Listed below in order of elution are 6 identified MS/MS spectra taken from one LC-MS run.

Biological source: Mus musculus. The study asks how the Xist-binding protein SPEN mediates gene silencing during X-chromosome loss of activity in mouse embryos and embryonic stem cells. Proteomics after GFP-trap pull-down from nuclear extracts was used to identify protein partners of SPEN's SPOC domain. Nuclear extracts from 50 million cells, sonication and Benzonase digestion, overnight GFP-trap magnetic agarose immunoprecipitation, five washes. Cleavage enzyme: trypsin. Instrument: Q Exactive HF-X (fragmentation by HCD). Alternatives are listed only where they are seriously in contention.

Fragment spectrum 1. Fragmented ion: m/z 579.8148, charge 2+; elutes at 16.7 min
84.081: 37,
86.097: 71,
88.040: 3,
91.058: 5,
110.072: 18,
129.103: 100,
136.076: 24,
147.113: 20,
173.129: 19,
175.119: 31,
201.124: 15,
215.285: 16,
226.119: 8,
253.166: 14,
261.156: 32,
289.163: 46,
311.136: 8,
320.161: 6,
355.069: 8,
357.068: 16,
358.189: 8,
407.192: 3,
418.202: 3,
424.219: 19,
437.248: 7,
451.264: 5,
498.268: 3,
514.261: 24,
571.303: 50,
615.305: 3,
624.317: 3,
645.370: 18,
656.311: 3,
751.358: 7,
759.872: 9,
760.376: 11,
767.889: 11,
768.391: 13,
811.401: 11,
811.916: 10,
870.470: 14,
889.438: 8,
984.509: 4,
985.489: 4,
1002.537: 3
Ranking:
  IREDVKENR	almost certain, 99%
Molecular formula: C47H83N17O17; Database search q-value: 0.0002; Residues whose order the peaks leave open: I1-R2, E3-D4, V5-K6
Assignments: imm(K-NH3) = 84.081, imm(L/I) = 86.097, imm(D) = 88.040, y_1 = 175.119, b_2-NH3 = 253.166, y_2 = 289.163, y_3 = 418.202, b_4 = 514.261, p-NH3++ = 571.303, y_5 = 645.370, b_7 = 870.470, y_7 = 889.438, b_8 = 984.509

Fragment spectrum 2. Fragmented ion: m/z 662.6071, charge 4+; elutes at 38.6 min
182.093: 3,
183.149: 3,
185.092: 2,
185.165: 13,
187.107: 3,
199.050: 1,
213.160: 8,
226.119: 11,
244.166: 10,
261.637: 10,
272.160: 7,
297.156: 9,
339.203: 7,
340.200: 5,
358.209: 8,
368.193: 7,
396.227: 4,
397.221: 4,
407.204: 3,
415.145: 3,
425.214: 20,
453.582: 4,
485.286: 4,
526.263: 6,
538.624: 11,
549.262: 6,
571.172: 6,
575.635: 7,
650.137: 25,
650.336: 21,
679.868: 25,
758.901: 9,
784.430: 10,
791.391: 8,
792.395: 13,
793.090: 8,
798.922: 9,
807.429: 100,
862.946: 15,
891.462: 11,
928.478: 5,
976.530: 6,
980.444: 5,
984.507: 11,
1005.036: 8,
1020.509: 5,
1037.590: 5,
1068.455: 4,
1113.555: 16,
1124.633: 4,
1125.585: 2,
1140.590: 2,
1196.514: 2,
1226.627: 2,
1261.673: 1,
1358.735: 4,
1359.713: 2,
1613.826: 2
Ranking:
  GLTPGAAAGPLQPSAPHSPRPQQGQVK	highly likely, 90%
Molecular formula: C115H187N37O35; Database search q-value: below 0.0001; Residues whose order the peaks leave open: G1-T3, P4-A8, P10-Q12, S14-A15, P19-R20, P21-K27
Assignments: int PS = 185.092, int QP = 226.119, a_3 = 244.166, b_3 = 272.160, int PGAA = 297.156, int PLQ = 339.203, int PGAAA = 368.193, int GPLQ = 396.227, int PGAAAG = 425.214, y_12+++ = 453.582, y_15+++ = 538.624, y_12++ = 679.868, y_14++ = 758.901, y_7 = 784.430, y_15-NH3++ = 798.922, y_15++ = 807.429, y_16-NH3++ = 862.946, y_18++ = 976.530, y_19++ = 1005.036, y_9 = 1037.590, y_10 = 1124.633, y_11 = 1261.673, y_12 = 1358.735, y_15 = 1613.826

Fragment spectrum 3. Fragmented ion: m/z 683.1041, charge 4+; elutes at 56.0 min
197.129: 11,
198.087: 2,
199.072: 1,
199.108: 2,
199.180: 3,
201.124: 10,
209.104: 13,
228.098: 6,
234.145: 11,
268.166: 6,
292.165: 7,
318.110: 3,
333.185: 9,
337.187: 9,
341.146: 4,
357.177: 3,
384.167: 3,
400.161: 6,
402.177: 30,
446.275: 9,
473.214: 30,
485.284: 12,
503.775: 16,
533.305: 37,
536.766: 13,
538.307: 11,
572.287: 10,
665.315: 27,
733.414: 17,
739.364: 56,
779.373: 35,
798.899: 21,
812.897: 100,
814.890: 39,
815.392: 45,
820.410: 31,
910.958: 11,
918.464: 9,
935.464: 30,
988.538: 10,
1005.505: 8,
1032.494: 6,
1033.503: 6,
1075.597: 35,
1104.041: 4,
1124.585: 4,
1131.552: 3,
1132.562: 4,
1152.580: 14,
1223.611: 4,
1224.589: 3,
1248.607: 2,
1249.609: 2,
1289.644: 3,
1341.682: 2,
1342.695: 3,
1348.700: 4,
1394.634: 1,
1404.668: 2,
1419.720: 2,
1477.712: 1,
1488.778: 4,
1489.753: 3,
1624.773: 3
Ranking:
  YERELMLHAADVEALQAAKEQVSK	highly likely, 90%
Molecular formula: C118H193N33O39S; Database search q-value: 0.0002; Residues whose order the peaks leave open: Y1-L7, A10-D11, V12-E13, Q16-V22, S23-K24
Assignments: y_2 = 234.145, int EQV = 357.177, b_8++ = 536.766, b_9++ = 572.287, b_11++ = 665.315, b_13++ = 779.373, b_14++ = 814.890, b_14++ M+1 = 815.392, b_7 = 935.464, y_9 = 988.538

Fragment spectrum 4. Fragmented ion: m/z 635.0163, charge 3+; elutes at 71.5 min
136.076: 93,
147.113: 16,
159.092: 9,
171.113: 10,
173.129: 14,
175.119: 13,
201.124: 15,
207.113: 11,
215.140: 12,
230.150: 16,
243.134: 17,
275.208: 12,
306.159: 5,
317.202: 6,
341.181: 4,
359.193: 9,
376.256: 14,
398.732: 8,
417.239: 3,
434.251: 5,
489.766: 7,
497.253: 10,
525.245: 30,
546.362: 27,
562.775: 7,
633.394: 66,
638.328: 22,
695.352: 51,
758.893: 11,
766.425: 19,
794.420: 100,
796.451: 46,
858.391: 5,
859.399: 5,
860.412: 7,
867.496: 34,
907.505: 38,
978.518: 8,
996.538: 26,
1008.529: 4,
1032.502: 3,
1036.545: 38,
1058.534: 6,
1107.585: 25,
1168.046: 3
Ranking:
  [-17.0265]-QLYHLGVIEAYSGLTKK	almost certain, 99%
Molecular formula: C89H139N21O25; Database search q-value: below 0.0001; Residues whose order the peaks leave open: Q1-H4, G13-L14
Assignments: imm(Y) = 136.076, y_1 = 147.113, int LG = 171.113, b_2-H2O = 207.113, int LT = 215.140, int TK = 230.150, int IE = 243.134, y_2 = 275.208, y_6++ = 317.202, int SGLT = 359.193, y_3 = 376.256, y_7++ = 398.732, y_8++ = 434.251, y_9-H2O++ = 489.766, a_4 = 497.253, b_4 = 525.245, y_5 = 546.362, y_6 = 633.394, b_5 = 638.328, b_6 = 695.352, a_7 = 766.425, b_7 = 794.420, y_7 = 796.451, y_8 = 867.496, b_8 = 907.505, y_9-H2O = 978.518, y_9 = 996.538, b_9 = 1036.545, b_10 = 1107.585

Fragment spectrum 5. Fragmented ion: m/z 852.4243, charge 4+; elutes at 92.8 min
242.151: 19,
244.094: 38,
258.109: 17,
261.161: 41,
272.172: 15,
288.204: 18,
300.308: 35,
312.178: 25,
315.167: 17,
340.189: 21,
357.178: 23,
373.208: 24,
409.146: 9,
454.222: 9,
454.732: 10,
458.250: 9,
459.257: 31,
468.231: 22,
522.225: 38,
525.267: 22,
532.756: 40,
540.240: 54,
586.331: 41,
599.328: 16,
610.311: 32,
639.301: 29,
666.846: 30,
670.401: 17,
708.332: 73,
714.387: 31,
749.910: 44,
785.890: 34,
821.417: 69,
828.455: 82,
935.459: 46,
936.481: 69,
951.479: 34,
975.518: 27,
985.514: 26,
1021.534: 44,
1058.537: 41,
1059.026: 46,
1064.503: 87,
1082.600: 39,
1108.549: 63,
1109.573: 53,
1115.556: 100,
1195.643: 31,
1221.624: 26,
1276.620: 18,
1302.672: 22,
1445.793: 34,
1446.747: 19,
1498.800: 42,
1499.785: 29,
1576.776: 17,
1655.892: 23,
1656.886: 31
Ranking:
  SDHSLPAINEINDESEPISYLHDQLSELLK	highly likely, 90%
Molecular formula: C148H232N38O54; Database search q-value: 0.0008; Residues whose order the peaks leave open: S1-L5, P6-A7, D13-E14, S15-E16, P17-L21, H22-K30
Assignments: int QL = 242.151, int NE = 244.094, int EPI = 340.189, int INE = 357.178, b_4-H2O = 409.146, b_9++ = 468.231, b_5-H2O = 522.225, int PAINE = 525.267, b_10++ = 532.756, b_5 = 540.240, b_7 = 708.332, y_12-H2O++ = 714.387, b_8 = 821.417, y_14++ = 828.455, b_9 = 935.459, y_16++ = 936.481, y_18++ = 1058.537, b_10 = 1064.503, y_9 = 1082.600, y_19++ = 1115.556, y_14 = 1655.892, y_14 M+1 = 1656.886

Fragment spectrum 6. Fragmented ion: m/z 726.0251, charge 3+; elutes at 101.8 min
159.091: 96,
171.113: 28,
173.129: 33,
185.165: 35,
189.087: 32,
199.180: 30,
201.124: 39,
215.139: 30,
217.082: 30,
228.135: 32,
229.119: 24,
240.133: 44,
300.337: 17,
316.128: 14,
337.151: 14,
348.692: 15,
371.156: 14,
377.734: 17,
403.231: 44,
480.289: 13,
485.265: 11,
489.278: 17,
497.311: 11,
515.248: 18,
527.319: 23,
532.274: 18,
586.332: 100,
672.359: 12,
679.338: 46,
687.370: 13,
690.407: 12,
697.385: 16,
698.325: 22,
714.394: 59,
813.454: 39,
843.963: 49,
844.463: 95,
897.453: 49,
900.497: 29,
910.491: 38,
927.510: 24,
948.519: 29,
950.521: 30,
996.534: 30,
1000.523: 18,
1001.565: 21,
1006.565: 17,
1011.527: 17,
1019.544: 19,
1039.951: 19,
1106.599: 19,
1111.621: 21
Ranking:
  SEWEATSIYLVFAFEKQQ	highly likely, 90%
Molecular formula: C102H146N22O31; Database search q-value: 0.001; Residues whose order the peaks leave open: S1-E2, W3-L10, F12-A13, K16-Q18
Assignments: imm(W) = 159.091, a_2 = 189.087, b_2 = 217.082, y_3 = 403.231, y_4-NH3 = 515.248, y_4 = 532.274, y_5 = 679.338, y_7 = 897.453, y_8 = 996.534